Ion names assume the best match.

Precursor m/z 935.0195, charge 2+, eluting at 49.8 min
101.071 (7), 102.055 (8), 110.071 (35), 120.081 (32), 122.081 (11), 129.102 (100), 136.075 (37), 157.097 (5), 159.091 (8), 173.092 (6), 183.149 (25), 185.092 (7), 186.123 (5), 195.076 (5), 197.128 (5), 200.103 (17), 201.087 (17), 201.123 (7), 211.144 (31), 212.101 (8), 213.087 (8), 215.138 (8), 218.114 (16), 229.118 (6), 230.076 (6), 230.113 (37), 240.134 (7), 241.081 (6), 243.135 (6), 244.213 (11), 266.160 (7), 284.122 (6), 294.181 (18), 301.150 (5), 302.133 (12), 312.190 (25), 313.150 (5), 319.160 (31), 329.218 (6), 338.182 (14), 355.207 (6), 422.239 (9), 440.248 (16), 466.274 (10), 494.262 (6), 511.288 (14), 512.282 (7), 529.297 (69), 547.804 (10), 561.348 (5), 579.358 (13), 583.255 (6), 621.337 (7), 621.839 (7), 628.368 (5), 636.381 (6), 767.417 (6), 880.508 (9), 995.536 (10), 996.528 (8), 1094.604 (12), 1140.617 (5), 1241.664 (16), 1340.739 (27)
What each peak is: imm(Q) 101.071 | imm(H) 110.071 | imm(F) 120.081 | internal PL-CO 183.149 | internal VP 197.128 | y2-H2O 200.103 | y2-NH3 201.087 | b2 201.123 | internal PL 211.144 | internal TQ-H2O 212.101 | internal LT 215.138 | y2 218.114 | internal ID 229.118 | internal TQ 230.113 | internal HK 266.160 | internal PLT-H2O 294.181 | y3-H2O 301.150 | y3-NH3 302.133 | internal PLT 312.190 | y3 319.160 | b3 338.182 | internal PLTQ 440.248 | b4 466.274 | y5-H2O 511.288 | y5 529.297 | b10++ 547.804 | b5-H2O 561.348 | b5 579.358 | b11++ 621.337 | b11++ isotope 621.839 | y6 628.368 | b6 636.381 | b7 767.417 | b8 880.508 | b9 995.536 | b10 1094.604 | b11 1241.664 | b12 1340.739
Top candidate: SLHKLGMIDVFVPLTQA, probability 99%
PTMs: none; Elemental formula: C86H141N21O23S; Calculated monoisotopic mass: 1868.0230 Da; Precursor error: +0.8 ppm; Explained intensity: 67%; Backbone bonds with an ion: 13 of 16; Source protein: Chorion class high-cysteine HCB protein 13-like (LOC103507681, A0A1S3CYF9); Position in protein: 54-70; Protein's organism: Diaphorina citri

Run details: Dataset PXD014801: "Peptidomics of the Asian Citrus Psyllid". Species: Diaphorina citri. The study develops methods to extract endogenous peptides from the Asian citrus psyllid, the insect vector of the bacteria causing Huanglongbing, and describes its native peptidome with a focus on candidate neuropeptides. Phenol, chloroform/methanol and TCA/acetone extraction methods were compared. These peptides were analyzed without prior protease digestion. Which instrument? Orbitrap Fusion Lumos.